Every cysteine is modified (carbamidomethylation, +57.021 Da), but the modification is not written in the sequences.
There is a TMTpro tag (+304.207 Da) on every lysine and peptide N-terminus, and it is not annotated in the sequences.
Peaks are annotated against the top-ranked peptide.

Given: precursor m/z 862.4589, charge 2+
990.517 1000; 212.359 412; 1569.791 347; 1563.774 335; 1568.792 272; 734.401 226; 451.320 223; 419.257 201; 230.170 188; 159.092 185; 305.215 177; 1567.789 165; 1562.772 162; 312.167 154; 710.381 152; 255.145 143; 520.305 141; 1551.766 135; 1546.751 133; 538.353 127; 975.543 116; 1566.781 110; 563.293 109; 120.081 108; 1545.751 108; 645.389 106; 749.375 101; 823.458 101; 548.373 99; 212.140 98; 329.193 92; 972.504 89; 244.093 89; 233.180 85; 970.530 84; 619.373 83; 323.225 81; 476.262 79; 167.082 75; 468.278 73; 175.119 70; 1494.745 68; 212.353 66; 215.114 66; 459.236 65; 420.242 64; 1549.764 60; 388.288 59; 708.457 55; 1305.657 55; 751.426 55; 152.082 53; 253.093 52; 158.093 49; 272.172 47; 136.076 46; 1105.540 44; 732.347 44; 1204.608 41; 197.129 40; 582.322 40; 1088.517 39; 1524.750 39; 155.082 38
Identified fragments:
m/z 175.119: y1 +R
m/z 272.172: y2 +P
m/z 329.193: y3 +G
m/z 476.262: y4 +F
m/z 563.293: y5 +S
m/z 749.375: y6 +W
m/z 990.517: y8 +QI
m/z 1105.540: y9 +D
m/z 1204.608: y10 +V
m/z 1305.657: y11 +T
m/z 419.257: b1 +N
m/z 520.305: b2 +T
m/z 619.373: b3 +V
m/z 734.401: b4 +D
m/z 975.543: b6 +QI
m/z 158.093: y1-NH3
m/z 255.145: y2-NH3
m/z 312.167: y3-NH3
m/z 459.236: y4-NH3
m/z 732.347: y6-NH3
m/z 972.504: y8-H2O
m/z 1088.517: y9-NH3
m/z 155.082: int(GP)
m/z 244.093: int(DQ)
m/z 120.081: immonium F
m/z 159.092: immonium W
m/z 305.215: intact tag
Likeliest peptide: NTVDQIWSFGPR
Probability correct: 0.99
Other possibilities: -
Modifications: only the fixed ones
Formula: C72[13C]7H119N19[15N]2O22
Cleavages seen: 10 of 11
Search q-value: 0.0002
Protein: Elongation factor-like GTPase 1 (Efl1, A6JCK4)
Residues: 818-829
Protein's organism: Rattus norvegicus
Observed mass: 1722.903 Da
Order not fixed by the main ion series: Q5-I6

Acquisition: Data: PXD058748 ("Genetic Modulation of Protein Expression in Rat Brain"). The sample under study is from Rattus norvegicus. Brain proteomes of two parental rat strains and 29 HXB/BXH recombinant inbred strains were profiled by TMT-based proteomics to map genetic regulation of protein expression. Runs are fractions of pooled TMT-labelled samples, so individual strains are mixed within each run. The sample: material: whole brain. Cleaved with trypsin. For these measurements the instrument was Orbitrap Fusion and fragmentation was done by HCD.